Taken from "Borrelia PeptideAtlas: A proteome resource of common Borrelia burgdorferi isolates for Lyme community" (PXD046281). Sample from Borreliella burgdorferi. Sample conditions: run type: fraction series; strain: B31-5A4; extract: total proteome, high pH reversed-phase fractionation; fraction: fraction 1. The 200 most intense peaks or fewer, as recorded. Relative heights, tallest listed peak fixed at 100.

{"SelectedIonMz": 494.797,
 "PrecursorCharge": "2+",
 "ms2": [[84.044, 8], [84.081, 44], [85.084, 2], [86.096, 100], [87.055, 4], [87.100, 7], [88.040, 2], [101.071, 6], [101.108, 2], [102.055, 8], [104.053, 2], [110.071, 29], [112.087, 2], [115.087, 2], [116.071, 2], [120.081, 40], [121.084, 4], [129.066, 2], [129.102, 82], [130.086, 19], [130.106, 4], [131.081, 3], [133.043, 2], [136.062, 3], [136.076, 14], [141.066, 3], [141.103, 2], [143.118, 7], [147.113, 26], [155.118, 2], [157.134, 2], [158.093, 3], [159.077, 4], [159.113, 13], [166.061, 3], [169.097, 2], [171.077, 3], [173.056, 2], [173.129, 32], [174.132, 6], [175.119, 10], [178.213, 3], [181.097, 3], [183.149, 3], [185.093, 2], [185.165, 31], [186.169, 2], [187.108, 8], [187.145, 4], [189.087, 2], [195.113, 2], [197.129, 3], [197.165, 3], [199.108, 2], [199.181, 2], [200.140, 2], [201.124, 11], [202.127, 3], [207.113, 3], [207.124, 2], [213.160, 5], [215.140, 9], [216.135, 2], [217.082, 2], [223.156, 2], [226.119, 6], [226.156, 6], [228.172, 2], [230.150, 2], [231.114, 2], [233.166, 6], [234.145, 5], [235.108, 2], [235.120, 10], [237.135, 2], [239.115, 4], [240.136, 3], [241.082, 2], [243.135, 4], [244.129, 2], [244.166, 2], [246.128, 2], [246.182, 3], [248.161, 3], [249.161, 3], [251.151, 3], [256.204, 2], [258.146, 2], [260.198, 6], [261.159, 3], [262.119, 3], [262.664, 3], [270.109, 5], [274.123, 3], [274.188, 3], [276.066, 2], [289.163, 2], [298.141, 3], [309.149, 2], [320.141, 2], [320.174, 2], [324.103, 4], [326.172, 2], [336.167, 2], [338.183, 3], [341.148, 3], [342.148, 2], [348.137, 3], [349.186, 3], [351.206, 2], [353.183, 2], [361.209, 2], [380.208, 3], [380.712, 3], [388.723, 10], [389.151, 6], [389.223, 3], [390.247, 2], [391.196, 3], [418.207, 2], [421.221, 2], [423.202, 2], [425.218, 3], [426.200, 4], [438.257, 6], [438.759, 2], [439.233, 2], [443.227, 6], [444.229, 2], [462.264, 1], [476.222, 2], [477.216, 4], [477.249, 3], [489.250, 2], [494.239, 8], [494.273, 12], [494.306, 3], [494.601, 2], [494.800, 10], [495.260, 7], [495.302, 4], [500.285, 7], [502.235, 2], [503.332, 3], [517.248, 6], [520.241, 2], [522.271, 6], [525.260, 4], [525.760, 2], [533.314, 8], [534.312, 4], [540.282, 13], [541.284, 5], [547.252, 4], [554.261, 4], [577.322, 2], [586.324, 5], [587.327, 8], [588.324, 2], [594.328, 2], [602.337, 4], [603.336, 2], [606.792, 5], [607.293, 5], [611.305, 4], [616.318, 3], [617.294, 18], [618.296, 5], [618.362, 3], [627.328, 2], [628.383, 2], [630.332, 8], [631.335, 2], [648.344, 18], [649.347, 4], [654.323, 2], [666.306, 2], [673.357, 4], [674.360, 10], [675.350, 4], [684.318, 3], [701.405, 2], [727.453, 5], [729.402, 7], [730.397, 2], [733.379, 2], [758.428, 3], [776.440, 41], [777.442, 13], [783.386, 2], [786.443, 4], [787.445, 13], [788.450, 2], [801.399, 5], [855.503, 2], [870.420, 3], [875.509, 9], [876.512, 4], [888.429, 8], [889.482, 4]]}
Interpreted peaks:
y1 +K: 147.113
y2 +I: 260.198
y4 +C[Carbamidomethyl]L: 533.314
y5 +D: 648.344
y6 +K: 776.440
y6^2: 388.723
y7 +V: 875.509
y7^2: 438.257
b2 +LV: 213.160
b5 +KDC[Carbamidomethyl]: 616.318
b6 +L: 729.402
y1-H2O: 129.102
y1-NH3: 130.086
y5-H2O: 630.332
y6-H2O: 758.428
y6-NH3^2: 380.208
a2: 185.165
a5: 588.324
a6: 701.405
prec^2: 494.800
DC[Carbamidomethyl]L internal: 389.151
DC[Carbamidomethyl]LI internal: 502.235
KDC[Carbamidomethyl]L internal: 517.248
imm. K-NH3: 84.081
imm. L/I: 86.096
imm. D: 88.040
imm. K: 101.108
imm. C(cam): 133.043
imm. K-NH3+i: 85.084
imm. L/I+i: 87.100
y1-H2O+i: 130.106
a2+i: 186.169
y6-NH3^2+i: 380.712
y6^2+i: 389.223
y7^2+i: 438.759
prec^2+i: 495.302
y4+i: 534.312
y5-H2O+i: 631.335
y5+i: 649.347
b6+i: 730.397
y6+i: 777.442
y7+i: 876.512
Top candidate: LVKDC[Carbamidomethyl]LIK
Certainty: firm, 99%
Modifications: carbamidomethylation on C5
Elemental formula: C44H81N11O12S
Bonds covered: 7 of 7
Order taken from the database: none